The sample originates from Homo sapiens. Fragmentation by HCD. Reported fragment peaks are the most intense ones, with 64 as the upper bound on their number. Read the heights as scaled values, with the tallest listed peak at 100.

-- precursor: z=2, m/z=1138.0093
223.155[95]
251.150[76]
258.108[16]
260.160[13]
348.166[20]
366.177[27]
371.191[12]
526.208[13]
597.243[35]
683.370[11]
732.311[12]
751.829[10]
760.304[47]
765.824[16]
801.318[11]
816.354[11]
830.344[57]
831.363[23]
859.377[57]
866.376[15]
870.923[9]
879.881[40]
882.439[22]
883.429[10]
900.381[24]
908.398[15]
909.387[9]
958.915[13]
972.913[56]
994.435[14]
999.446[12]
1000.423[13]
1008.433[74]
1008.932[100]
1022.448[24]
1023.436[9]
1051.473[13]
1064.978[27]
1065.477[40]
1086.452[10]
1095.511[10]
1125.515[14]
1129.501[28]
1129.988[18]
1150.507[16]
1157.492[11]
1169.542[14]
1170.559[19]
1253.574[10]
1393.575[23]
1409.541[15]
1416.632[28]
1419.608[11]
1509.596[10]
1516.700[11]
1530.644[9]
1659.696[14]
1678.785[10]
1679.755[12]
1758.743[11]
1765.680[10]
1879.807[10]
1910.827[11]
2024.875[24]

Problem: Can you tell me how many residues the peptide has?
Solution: It has 19 residues.

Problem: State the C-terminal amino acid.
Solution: Glutamine, i.e. Q.

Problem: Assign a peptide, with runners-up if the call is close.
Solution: HIDC(cam)AYVYQNEHEVGEAIQ, 99%

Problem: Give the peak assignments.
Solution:
223.155  a2
251.150  b2
258.108  GEA internal
260.160  y2
348.166  b3-18
366.177  b3
371.191  GEAI internal
526.208  b4
597.243  b5
732.311  a6
760.304  b6
765.824  b12^2+
830.344  b13^2+
831.363  y14-17^2+
859.377  b7
879.881  b14^2+
882.439  y8
908.398  b15^2+
972.913  b16^2+
994.435  y9-17
999.446  b17-18^2+
1008.433  b17^2+
1008.932  b17^2+ 13C
1022.448  b8
1064.978  b18^2+
1065.477  b18^2+ 13C
1125.515  y10
1129.501  p-17^2+
1150.507  b9
1253.574  y11
1393.575  b11
1416.632  y12
1530.644  b12
1659.696  b13
1678.785  y14
1758.743  b14
2024.875  y17

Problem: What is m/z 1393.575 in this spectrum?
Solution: m/z 1393.575 is identified as b11, representing the first 11 residues (HIDCAYVYQNE), charge 1+.

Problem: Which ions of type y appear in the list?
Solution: y2, y8, y10, y11, y12, y14 and y17.

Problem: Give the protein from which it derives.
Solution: Aldo-keto reductase family 1 member B10 (AKR1B10, O60218), residues 42 to 60.